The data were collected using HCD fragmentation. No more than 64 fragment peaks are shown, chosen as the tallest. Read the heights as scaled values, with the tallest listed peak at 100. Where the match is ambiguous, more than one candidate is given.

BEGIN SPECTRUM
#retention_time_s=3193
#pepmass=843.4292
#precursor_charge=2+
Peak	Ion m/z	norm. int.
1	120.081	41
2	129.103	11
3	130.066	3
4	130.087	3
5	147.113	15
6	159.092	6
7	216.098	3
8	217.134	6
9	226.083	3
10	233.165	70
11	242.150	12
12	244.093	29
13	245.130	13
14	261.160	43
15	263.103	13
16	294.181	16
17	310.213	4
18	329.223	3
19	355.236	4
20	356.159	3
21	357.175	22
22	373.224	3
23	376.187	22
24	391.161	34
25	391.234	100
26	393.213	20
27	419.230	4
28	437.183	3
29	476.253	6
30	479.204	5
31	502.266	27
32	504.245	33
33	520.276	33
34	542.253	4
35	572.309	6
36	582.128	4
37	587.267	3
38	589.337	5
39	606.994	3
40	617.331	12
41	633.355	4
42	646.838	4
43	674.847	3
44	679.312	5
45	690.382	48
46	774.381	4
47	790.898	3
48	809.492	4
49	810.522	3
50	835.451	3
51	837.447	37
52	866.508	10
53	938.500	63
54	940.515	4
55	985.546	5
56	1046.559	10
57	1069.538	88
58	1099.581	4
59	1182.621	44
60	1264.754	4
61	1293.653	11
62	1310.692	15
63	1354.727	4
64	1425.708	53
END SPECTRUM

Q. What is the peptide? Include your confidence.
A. IFDQLMTFGIEPFK
Assignment confidence: 90%

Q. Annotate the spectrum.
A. 391.234 (y3) | 1069.538 (y9) | 233.165 (a2) | 938.500 (y8) | 1425.708 (y12) | 690.382 (y6) | 1182.621 (y10) | 261.160 (b2) | 120.081 (immonium F) | 837.447 (y7) | 391.161 (internal FDQ) | 504.245 (b4) | 520.276 (y4) | 244.093 (internal DQ) | 502.266 (y4-H2O) | 376.187 (b3) | 357.175 (internal DQL) | 294.181 (y2) | 1310.692 (y11) | 147.113 (y1) | 263.103 (internal FD) | 245.130 (internal LM) | 242.150 (internal QL) | 617.331 (b5) | 1293.653 (y11-NH3) | 129.103 (y1-H2O) | 476.253 (a4) | 589.337 (a5) | 633.355 (y5) | 419.230 (y7++) | 646.838 (y11-H2O++) | 437.183 (internal MTFG) | 373.224 (y3-H2O) | 130.087 (y1-NH3) | 216.098 (internal DQ-CO)

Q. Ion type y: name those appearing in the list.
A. y1, y2, y3, y4, y5, y6, y7, y8, y9, y10, y11 and y12.

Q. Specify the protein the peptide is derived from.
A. Condensin complex subunit 3 (NCAPG, Q9BPX3), residues 645 to 658.